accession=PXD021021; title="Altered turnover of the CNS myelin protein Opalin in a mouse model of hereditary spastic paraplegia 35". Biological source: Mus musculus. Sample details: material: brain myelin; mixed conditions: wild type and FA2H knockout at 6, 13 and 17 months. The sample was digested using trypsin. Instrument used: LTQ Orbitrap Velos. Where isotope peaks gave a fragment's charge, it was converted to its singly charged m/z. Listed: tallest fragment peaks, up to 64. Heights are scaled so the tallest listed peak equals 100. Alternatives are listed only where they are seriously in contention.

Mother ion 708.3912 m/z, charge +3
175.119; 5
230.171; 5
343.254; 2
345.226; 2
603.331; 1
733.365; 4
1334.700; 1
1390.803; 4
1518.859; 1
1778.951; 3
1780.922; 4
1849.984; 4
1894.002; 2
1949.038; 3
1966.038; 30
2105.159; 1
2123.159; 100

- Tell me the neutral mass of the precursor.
  2122.152 Da [(m/z − 1.00728) × 3].

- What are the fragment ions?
  y(1) 175.119; intact tag 230.171; b(1) 343.254; y(3) 345.226; y(8)²⁺ 603.331; y(6) 733.365; y(9) 1334.700; b(8) 1390.803; b(9) 1518.859; b(11) 1778.951; y(13) 1780.922; b(12) 1849.984; b(13) 1949.038; parent 2123.159

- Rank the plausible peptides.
  (tmt)-LGFLEEK(tmt)DQMEAVR
How sure: 0.99

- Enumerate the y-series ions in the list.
  y1, y3, y6, y8, y9 and y13.

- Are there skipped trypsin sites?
  1: after K7.

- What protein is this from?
  A-type potassium channel modulatory protein DPP6 (Dpp6, Q9Z218), residues 619 to 632.